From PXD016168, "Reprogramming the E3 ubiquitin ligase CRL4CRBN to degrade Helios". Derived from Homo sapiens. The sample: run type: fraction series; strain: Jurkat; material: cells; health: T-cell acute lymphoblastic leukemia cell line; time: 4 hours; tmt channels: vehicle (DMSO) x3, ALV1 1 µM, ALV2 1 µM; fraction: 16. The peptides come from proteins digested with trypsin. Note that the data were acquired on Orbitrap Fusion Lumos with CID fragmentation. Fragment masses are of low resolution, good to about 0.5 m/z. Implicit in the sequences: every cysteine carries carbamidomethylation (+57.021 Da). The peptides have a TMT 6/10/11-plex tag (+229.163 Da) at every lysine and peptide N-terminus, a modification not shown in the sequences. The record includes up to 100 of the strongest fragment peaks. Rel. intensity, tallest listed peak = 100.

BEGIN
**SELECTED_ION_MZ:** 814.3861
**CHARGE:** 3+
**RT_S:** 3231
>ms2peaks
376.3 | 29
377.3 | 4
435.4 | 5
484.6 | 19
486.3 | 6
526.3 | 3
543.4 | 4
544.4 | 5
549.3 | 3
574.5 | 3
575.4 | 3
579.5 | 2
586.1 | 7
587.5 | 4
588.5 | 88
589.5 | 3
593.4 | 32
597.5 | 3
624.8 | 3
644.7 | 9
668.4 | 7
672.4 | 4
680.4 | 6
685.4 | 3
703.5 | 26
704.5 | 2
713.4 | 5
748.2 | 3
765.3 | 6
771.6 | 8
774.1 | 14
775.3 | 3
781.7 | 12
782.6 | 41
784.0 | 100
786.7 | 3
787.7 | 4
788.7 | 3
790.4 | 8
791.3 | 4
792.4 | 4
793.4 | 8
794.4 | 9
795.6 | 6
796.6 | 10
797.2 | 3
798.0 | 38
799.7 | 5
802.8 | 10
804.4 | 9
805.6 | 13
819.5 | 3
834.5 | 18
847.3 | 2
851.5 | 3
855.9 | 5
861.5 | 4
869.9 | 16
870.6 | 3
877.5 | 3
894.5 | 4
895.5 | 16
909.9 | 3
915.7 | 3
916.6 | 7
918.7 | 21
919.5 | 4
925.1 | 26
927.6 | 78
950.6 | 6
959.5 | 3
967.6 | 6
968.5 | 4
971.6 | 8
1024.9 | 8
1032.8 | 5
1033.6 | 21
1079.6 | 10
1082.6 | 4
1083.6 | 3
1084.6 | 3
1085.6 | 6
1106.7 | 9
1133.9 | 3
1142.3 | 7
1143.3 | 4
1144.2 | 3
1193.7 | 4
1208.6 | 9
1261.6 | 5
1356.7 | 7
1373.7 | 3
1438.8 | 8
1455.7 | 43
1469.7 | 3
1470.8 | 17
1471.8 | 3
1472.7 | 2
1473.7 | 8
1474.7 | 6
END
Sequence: FTN[Deamidated]SNTPNSYNHMDPDK
Certainty: 0.90
Lower-ranked matches: none found
Modified residues: deamidation on N3 | Theoretical neutral mass: 2440.1371 Da | Mass error: -0.3 ppm | Matched intensity: 44% | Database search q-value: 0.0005 | Protein: Torsin-1A-interacting protein 1 (TOR1AIP1, Q5JTV8) | Residues whose order the peaks leave open: F1-N3, P7-N8, P15-D16
Peak annotations:
376.3 → y1
588.5 → y3
589.5 → y3 isotope
593.4 → b3
624.8 → y8^2+
668.4 → y9^2+
680.4 → b4
685.4 → y4-H2O
703.5 → y4
704.5 → y4 isotope
774.1 → y11^2+
794.4 → b5
804.4 → b12^2+
834.5 → y5
869.9 → b13^2+
877.5 → b6-H2O
895.5 → b6
918.7 → b14-H2O^2+
925.1 → y14^2+
927.6 → b14^2+
971.6 → y6
1085.6 → y7
1106.7 → b8
1193.7 → b9
1356.7 → b10
1470.8 → b11
1471.8 → b11 isotope